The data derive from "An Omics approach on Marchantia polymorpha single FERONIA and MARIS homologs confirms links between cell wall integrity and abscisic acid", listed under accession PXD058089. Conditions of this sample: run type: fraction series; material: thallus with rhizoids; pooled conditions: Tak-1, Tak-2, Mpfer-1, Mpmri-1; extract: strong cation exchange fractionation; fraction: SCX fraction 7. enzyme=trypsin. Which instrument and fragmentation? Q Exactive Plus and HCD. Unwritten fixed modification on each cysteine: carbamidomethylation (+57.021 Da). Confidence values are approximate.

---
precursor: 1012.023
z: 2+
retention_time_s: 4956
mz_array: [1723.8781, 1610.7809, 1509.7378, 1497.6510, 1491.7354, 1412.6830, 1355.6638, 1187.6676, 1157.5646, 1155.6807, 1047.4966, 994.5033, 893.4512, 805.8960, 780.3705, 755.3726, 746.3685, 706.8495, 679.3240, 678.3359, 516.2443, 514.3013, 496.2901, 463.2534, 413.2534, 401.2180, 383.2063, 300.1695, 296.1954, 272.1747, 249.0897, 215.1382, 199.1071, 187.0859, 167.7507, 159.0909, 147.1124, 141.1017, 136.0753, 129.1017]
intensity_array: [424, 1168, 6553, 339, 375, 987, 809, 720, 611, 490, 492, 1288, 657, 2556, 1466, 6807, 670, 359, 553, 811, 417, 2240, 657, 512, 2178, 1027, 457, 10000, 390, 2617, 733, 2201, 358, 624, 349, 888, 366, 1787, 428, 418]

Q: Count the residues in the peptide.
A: Peptide length = 18 residues.

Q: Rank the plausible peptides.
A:
  LWITPGPTYTITTDQTSK (prob. 99%)

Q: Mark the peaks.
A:
129.10: y1-H2O
136.08: imm. Y
147.11: y1
159.09: imm. W
199.11: int TP
215.14: int IT
272.17: a2
300.17: b2
383.21: int WIT-H2O
401.22: int WIT
413.25: b3
463.25: y4
496.29: b4-H2O
514.30: b4
516.24: int PGPTY
678.34: y12^2
679.32: y6
706.85: y13^2
746.37: y14-H2O^2
755.37: y14^2
780.37: y7
805.90: y15^2
893.45: y8
994.50: y9
1157.56: y10
1355.66: y12
1412.68: y13
1491.74: y14-H2O
1509.74: y14
1610.78: y15
1723.88: y16

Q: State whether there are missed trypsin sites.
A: No site was missed.

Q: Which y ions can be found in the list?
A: y1, y4, y6, y7, y8, y9, y10, y12, y13, y14, y15 and y16.